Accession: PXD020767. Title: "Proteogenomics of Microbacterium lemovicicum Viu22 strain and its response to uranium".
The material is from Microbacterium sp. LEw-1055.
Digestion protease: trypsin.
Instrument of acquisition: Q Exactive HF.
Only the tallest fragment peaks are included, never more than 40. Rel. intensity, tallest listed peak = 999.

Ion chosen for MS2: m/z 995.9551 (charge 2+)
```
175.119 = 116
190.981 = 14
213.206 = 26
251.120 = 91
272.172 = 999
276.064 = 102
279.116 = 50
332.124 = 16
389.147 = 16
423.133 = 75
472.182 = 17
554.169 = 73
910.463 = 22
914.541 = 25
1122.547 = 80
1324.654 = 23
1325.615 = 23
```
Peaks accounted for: [(175.119, "y1 +R"), (272.172, "y2 +P"), (910.463, "y9"), (1122.547, "y11 +PD"), (1324.654, "y13 +TT"), (279.116, "b2 +MF"), (554.169, "b4 +C[+57.0215]D"), (251.120, "a2"), (276.064, "internal C[+57.0215]D"), (389.147, "internal C[+57.0215]DI"), (423.133, "internal FC[+57.0215]D")]
Plausible peptides:
  MFC[+57.0215]DITTPDGQPAVADPR (80%)
  MFC[+57.0215]DLTTPDGQPAVADPR (10%)